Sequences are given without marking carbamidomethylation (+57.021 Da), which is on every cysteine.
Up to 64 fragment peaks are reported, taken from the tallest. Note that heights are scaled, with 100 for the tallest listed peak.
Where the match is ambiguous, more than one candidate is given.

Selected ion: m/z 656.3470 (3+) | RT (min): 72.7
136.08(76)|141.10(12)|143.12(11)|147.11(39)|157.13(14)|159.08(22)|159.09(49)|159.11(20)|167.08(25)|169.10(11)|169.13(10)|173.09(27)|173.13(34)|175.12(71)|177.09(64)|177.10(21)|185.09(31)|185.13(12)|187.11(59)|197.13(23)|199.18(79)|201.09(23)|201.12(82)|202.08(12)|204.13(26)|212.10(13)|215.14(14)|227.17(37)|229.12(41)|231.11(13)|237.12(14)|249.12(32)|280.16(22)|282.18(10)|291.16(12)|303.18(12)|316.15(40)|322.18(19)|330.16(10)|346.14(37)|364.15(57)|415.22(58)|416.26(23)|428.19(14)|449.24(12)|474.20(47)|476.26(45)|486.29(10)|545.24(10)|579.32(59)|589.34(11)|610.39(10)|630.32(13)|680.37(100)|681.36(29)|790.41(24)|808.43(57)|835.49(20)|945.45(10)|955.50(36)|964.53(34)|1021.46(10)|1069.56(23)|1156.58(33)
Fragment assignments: y5 (680.37), imm Y (136.08), y1 (175.12), y4 (579.32), b2 (187.11), b4 (415.22), y6 (808.43), internal SLD (316.15), y7 (955.50), y9 (1156.58), y6-H2O (790.41), y3 (416.26), a2 (159.11), y2 (303.18), b2-H2O (169.10), b3-H2O (282.18)
Hits: {"VSLDVPSISNFQTYLQR": "very strong"}
Molecular formula: C88H139N23O28
Precursor error: +1.6 ppm
Intensity explained: 36%
Bonds covered: 10 of 16
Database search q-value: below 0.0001
Taxon: Phaeodactylum tricornutum

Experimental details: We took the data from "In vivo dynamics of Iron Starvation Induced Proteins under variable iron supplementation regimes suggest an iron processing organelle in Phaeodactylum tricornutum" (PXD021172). The sample originates from Phaeodactylum tricornutum. Experimental condition: material: cells. Enzymatic digestion was performed using trypsin. MS instrument: Q Exactive Plus.